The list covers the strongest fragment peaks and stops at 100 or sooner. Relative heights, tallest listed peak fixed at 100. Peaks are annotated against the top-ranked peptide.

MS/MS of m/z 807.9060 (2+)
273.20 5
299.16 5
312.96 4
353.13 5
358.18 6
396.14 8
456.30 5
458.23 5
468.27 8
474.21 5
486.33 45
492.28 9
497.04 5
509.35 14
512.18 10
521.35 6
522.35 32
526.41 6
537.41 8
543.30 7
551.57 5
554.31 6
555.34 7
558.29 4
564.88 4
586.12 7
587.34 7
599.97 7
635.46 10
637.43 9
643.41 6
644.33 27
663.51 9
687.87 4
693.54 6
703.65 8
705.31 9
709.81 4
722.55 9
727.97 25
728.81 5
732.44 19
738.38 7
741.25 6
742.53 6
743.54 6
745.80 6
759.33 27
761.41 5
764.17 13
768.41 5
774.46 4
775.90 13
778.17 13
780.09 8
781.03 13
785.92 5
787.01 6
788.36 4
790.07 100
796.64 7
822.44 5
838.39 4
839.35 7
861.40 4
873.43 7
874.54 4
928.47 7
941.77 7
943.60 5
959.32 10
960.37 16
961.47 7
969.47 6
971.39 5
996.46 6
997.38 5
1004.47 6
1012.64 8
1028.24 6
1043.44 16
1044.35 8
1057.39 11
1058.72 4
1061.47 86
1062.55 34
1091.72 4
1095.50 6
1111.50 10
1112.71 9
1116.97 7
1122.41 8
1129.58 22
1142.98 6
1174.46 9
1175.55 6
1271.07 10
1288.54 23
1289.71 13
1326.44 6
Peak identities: 486.33 [y6], 587.34 [y7 +T], 644.33 [y8 +G], 759.33 [y9 +D], 873.43 [y10 +N], 960.37 [y11 +S], 1061.47 [y12 +T], 1174.46 [y13 +I], 1288.54 [y14 +N], 554.31 [b6], 742.53 [b8 +TS], 971.39 [b10 +ND], 1129.58 [b12 +GT], 468.27 [y6-18], 741.25 [y9-18], 1043.44 [y12-18], 522.35 [y12-18^2], 537.41 [b6-17], 637.43 [b7-18], 838.39 [b9-18], 839.35 [b9-17], 1111.50 [b12-18], 299.16 [a4], 526.41 [a6], 874.54 [y10 M+1], 961.47 [y11 M+1], 1044.35 [y12-18 M+1], 1062.55 [y12 M+1], 1175.55 [y13 M+1], 1289.71 [y14 M+1]
Peptide: VAGVNITSNDGTPGGGAK
Match probability: 0.99
Modified residues: none; Share of listed intensity explained: 44%; Backbone bonds with an ion: 9 of 17; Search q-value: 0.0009; Order not fixed by the main ion series: V1-V4, P13-K18

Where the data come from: Enzymatic digestion was performed using trypsin. Recorded with CID fragmentation (instrument: LTQ Orbitrap Velos). Expect fragment mass errors of up to 0.5 m/z.